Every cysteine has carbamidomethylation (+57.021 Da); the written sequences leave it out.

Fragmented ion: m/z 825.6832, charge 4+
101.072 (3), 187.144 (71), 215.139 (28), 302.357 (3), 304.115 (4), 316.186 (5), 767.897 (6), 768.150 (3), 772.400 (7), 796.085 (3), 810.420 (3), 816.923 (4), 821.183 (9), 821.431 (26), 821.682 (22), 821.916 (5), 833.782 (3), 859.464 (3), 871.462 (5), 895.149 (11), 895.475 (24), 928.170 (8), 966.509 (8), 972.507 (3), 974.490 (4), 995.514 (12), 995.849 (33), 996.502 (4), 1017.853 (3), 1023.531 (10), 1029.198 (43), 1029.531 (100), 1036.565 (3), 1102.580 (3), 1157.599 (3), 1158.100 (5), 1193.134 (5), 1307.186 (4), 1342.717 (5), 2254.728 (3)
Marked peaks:
y7: 859.464
y8 +D: 974.490
y9 +K: 1102.580
y19(2+): 1157.599
y20(2+) +A: 1193.134
y22(3+) +NL: 871.462
y23(3+) +A: 895.149
y24(3+) +V: 928.170
y25(3+) +D: 966.509
y26(3+) +S: 995.514
y27(3+) +T: 1029.198
b2 +TL: 215.139
b3 +T: 316.186
a2: 187.144
precursor-18(4+): 821.183
precursor-17(4+): 821.431
internal TSD: 304.115
imm(Q): 101.072
precursor-17(4+) 13C: 821.682
y26(3+) 13C: 995.849
y27(3+) 13C: 1029.531
y19(2+) 13C: 1158.100
Top hit: TLTSDVANLANEKEELNNKLKDVQEQLSR
Confidence: highly likely, 90%
Mods: none
Elemental formula: C138H235N41O52
Calculated mass: 3298.7005 Da
Mass error: +1.0 ppm
Share of listed intensity explained: 81%
Backbone bonds with an ion: 11 of 28
Organism: Homo sapiens
Residues the ladder does not order: T1-L2, N8-L9, N11-L20, V23-R29

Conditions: Sample source (organism): Homo sapiens. Experimental condition: material: cultured breast cancer cells. Digestion was done with trypsin. Fragmentation method: HCD.